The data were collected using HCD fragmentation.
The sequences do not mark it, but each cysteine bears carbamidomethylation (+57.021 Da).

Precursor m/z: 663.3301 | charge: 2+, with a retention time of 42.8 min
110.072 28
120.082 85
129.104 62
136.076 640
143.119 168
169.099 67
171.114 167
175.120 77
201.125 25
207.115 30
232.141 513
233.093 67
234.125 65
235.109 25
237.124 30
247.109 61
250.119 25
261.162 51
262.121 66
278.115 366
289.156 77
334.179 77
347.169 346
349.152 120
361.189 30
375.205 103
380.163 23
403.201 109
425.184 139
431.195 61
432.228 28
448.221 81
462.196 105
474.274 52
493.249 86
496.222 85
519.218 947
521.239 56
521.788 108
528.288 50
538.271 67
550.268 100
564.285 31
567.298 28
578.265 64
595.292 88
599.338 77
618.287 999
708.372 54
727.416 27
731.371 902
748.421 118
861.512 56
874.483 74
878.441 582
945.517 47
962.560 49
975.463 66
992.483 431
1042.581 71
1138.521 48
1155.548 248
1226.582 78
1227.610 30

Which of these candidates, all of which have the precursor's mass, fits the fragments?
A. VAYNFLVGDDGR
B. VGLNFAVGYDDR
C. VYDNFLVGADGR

Option: A; peptide: VAYNFLVGDDGR. Matched b and y ions stand at 16 for A, 2 for B and 4 for C.

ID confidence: 0.99
Annotation: 175.120 is y1; 232.141 is y2; 347.169 is y3; 462.196 is y4; 519.218 is y5; 618.287 is y6; 731.371 is y7; 878.441 is y8; 992.483 is y9; 1155.548 is y10; 1226.582 is y11; 171.114 is b2; 334.179 is b3; 448.221 is b4; 595.292 is b5; 708.372 is b6; 975.463 is y9-NH3; 1138.521 is y10-NH3; 431.195 is b4-NH3; 143.119 is a2; 567.298 is a5; 207.115 is internal AY-CO; 234.125 is internal NF-CO; 235.109 is internal AY; 250.119 is internal YN-CO; 261.162 is internal FL; 262.121 is internal NF; 278.115 is internal YN; 349.152 is internal AYN; 375.205 is internal NFL; 425.184 is internal YNF; 474.274 is internal NFLV; 496.222 is internal AYNF; 538.271 is internal YNFL; 120.082 is F immonium; 136.076 is Y immonium